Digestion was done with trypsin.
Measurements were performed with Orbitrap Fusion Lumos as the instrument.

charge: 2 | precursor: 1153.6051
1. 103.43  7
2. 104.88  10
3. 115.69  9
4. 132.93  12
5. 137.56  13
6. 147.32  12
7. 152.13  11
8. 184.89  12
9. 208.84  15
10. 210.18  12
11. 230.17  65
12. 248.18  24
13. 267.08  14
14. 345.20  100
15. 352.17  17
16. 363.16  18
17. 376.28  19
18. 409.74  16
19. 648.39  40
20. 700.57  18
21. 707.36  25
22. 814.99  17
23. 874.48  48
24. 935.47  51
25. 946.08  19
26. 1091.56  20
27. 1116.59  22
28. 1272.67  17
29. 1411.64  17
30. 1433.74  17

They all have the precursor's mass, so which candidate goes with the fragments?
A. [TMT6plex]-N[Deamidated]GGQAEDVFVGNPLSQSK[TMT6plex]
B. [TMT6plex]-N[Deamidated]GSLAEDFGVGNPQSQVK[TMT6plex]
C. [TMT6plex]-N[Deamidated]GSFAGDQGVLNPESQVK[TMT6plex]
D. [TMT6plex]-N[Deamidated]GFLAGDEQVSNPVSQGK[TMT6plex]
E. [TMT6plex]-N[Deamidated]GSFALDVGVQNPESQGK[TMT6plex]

Choice E, [TMT6plex]-N[Deamidated]GSFALDVGVQNPESQGK[TMT6plex]. Tally of matched b and y ions: 2 for A, 2 for B, 3 for C, 3 for D and 9 for E.

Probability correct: 98%
Ions assigned: {"376.28": "y1", "648.39": "y4", "874.48": "y6", "1116.59": "y8", "1272.67": "y10", "345.20": "b1", "707.36": "b5", "935.47": "b7", "1091.56": "b9", "230.17": "intact tag"}